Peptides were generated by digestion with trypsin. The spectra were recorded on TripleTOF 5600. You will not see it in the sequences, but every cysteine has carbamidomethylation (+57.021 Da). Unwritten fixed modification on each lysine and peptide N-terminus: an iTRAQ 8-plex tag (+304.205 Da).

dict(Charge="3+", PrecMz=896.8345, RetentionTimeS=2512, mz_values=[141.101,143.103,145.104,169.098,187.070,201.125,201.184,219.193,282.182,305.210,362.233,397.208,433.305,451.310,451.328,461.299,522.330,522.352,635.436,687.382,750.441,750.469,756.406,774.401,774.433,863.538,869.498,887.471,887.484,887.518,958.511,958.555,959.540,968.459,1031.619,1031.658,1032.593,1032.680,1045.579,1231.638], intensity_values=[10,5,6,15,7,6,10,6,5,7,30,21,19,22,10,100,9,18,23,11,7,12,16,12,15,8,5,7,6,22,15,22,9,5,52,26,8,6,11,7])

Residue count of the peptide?
Length: 23 residues.

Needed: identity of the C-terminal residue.
Residue: lysine (K).

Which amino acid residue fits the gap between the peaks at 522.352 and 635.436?
The two peaks differ by 113.084; this matches leucine or isoleucine (L/I), residue mass 113.084.

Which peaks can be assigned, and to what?
451.31 → y1
522.35 → y2
635.44 → y3
750.47 → y4
863.54 → y5
1031.66 → y7
362.23 → b1
461.30 → b2
774.43 → b5
887.52 → b6
958.56 → b7
1045.58 → b8
1231.64 → b10
756.41 → b5-H2O
869.50 → b6-H2O
433.31 → a2
141.10 → int. PA-CO
169.10 → int. PA
187.07 → int. GE
282.18 → int. LPA
397.21 → int. PALD
305.21 → whole tag

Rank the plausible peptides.
GVPESLASGEGAGAGLPALDLAK, very strong, 99%

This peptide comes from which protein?
DDAH family member 2, ADMA-independent (DDAH2, A0ABI7Y2B1), residues 18 to 40.

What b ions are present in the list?
b1, b2, b5, b6, b7, b8 and b10.

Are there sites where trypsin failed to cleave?
No, none.

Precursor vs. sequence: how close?
The calculated m/z comes out at 896.8391, for an error of -5.1 ppm.